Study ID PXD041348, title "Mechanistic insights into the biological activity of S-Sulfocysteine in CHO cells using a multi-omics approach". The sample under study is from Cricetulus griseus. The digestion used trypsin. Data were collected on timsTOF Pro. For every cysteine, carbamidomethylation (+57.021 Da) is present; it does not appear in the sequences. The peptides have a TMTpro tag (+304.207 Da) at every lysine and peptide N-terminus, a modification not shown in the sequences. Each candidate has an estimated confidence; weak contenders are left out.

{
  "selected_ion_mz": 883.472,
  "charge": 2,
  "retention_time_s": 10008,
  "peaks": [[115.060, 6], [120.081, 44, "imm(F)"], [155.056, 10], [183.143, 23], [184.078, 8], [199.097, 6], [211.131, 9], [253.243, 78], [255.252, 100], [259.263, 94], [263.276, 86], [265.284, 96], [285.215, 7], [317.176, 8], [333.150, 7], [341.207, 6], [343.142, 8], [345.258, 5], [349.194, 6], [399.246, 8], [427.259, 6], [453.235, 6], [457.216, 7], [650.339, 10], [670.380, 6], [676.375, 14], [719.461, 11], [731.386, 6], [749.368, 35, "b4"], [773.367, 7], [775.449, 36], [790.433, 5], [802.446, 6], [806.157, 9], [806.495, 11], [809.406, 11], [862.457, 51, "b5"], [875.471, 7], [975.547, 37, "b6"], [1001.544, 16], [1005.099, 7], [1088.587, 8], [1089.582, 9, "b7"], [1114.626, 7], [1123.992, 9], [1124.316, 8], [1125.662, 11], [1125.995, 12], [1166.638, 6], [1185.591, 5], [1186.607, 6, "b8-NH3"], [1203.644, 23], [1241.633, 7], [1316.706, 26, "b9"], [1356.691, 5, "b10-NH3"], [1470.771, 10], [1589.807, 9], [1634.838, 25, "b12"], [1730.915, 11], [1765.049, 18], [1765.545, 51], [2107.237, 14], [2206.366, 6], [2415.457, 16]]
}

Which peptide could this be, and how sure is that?
NNSELLNNLGNFI
Conf.: near certain, 99%
Other candidates: none

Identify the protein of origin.
Methionine--tRNA ligase, cytoplasmic (Mars1, G3HW44), residues 642 to 654.

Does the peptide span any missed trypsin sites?
None were missed.

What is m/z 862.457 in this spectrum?
At m/z 862.457: b5, corresponding to the first 5 residues (NNSEL), charge 1+.